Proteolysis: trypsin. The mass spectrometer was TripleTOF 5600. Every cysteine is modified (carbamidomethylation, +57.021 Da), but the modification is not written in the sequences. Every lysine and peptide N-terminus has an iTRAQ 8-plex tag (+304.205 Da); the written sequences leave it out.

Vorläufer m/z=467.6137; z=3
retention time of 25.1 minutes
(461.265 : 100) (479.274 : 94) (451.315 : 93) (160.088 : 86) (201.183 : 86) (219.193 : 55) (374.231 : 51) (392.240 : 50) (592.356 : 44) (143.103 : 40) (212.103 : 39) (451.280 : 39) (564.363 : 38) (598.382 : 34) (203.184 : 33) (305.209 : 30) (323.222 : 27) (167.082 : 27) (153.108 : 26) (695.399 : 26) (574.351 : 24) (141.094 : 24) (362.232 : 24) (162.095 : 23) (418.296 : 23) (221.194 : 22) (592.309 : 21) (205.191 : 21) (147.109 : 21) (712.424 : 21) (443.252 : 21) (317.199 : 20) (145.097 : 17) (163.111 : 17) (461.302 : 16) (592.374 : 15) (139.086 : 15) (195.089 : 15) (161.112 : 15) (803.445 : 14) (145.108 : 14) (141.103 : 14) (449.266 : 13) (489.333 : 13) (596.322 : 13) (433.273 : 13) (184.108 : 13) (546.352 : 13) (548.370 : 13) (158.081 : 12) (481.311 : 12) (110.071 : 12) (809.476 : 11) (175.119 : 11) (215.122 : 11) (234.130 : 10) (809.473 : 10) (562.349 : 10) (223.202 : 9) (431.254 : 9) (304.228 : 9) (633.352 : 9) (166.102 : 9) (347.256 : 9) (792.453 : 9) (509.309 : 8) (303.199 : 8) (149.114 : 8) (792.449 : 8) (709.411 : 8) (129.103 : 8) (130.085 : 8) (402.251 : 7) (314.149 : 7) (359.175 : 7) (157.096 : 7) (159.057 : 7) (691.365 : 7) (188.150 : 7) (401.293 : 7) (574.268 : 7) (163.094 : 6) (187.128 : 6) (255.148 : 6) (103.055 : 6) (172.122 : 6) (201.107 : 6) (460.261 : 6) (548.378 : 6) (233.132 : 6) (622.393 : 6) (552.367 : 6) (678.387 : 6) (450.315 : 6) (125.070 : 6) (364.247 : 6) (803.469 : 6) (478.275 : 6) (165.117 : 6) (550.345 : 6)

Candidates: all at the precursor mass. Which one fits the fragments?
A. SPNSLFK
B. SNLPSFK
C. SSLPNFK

C, which is SSLPNFK. Looking at matched b and y ions, we get 4 for A, 4 for B and 8 for C.

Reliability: 99%
Annotated peaks:
305.21  cleaved tag
364.25  a(1)
392.24  b(1)
451.28  a(2)
451.32  y(1)
461.27  b(2)-H2O
479.27  b(2)
564.36  a(3)
574.35  b(3)-H2O
592.36  b(3)
598.38  y(2)
695.40  y(3)-NH3
712.42  y(3)
792.45  y(4)-NH3
803.45  b(5)
809.48  y(4)